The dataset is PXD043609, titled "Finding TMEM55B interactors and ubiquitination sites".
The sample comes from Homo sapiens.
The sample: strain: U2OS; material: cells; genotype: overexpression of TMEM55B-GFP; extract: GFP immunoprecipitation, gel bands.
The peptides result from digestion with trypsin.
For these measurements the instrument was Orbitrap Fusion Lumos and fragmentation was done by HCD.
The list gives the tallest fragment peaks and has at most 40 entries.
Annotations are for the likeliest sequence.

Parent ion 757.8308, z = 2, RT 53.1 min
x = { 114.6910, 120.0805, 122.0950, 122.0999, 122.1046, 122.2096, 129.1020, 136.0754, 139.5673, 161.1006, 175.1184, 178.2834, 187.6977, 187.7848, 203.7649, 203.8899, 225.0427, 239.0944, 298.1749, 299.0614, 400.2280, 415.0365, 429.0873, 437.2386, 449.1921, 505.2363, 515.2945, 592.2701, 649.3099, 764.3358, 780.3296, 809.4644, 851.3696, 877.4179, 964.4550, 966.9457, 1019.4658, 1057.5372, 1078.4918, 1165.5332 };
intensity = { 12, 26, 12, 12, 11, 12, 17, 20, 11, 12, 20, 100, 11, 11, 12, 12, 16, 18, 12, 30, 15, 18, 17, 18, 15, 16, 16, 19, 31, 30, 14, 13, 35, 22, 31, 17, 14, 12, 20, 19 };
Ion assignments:
- y1 +R, 175.1184
- y3 +C(+57.02)N, 449.1921
- y5 +SL, 649.3099
- y6 +D, 764.3358
- y7 +L, 877.4179
- y8 +S, 964.4550
- y9 +N, 1078.4918
- y10 +S, 1165.5332
- imm(F), 120.0805
Sequence: SDFSNSLDSLC(+57.02)NR (0.99)
PTMs: carbamidomethylation on C11
Molecular formula: C60H95N19O25S
Monoisotopic mass: 1513.6467 Da
Share of listed intensity explained: 27%
Bond coverage: 8 of 12
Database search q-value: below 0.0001
From protein: Mediator of RNA polymerase II transcription subunit 12 (MED12, Q93074)
Residues: 471-483
Neutral mass: 1513.647 Da
Order not fixed by the main ion series: S1-F3, S9-L10, C11-N12